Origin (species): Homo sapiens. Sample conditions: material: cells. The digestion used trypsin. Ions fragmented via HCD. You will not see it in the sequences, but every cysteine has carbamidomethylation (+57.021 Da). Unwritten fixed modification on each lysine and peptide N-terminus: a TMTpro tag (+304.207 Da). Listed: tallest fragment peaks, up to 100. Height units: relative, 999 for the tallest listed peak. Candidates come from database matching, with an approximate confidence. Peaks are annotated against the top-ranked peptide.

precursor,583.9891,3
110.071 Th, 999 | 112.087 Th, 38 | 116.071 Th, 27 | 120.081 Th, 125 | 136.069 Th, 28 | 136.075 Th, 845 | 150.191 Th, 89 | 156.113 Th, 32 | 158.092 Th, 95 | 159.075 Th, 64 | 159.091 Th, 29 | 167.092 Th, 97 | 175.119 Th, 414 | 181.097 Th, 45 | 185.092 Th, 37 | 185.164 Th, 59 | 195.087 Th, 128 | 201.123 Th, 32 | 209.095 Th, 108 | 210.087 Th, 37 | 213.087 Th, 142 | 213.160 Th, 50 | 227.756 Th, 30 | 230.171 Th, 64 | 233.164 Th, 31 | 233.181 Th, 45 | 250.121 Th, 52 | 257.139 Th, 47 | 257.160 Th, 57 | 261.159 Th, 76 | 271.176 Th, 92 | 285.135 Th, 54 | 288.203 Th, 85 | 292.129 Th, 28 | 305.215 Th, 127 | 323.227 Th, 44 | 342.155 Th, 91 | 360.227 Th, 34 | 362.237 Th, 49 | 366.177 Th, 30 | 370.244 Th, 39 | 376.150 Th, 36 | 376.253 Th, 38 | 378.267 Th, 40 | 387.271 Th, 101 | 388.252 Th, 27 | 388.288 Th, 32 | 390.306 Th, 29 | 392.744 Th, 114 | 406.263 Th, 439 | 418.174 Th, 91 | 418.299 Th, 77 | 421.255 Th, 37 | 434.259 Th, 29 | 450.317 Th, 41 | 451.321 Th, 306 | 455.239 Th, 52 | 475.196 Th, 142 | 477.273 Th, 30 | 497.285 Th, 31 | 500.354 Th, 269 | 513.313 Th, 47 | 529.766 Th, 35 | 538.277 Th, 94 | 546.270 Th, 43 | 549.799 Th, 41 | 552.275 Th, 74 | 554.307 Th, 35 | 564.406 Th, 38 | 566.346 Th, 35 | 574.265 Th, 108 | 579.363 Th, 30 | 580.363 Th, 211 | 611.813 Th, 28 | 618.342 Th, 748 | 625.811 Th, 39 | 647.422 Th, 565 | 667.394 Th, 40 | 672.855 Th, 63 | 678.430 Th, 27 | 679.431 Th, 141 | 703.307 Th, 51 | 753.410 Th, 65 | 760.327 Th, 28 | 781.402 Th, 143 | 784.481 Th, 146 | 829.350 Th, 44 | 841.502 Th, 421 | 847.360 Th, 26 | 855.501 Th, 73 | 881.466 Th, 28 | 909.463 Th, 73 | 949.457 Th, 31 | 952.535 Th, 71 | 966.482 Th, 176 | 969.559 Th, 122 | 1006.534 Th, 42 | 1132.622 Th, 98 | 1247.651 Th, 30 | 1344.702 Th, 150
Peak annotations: 110.07: imm(H), 112.09: imm(R-NH3), 120.08: imm(F), 136.08: imm(Y), 158.09: y1-NH3, 167.09: internal GH-CO, 175.12: y1, 185.09: internal PD-CO, 185.16: internal IV-CO, 195.09: internal GH, 213.09: internal PD, 213.16: internal IV, 233.16: internal FI-CO, 257.14: internal HF-CO, 261.16: internal FI, 271.18: y2-NH3, 285.14: internal HF, 288.20: y2, 292.13: internal YQ, 305.22: cleaved tag, 342.16: internal GHF, 360.23: internal FIV, 370.24: y3-NH3, 376.15: internal PDY, 378.27: a1, 387.27: y3, 392.74: y6(2+), 406.26: b1, 421.26: y7(2+), 455.24: internal GHFI, 497.29: internal HFIV, 500.35: y4, 552.28: b7(2+), 618.34: b3, 625.81: b8(2+), 647.42: y5, 672.86: y11(2+), 753.41: a4, 781.40: b4, 784.48: y6, 841.50: y7, 881.47: a5, 909.46: b5, 949.46: b6-NH3, 952.54: y8-NH3, 966.48: b6, 969.56: y8, 1132.62: y9, 1247.65: y10, 1344.70: y11
Match: TPDYQGHFIVLR (99%)
Modifications: only the fixed ones | Error: -4.6 ppm | Matched intensity: 73% | Bond coverage: 11 of 11 | Organism: Homo sapiens | Order taken from the database: none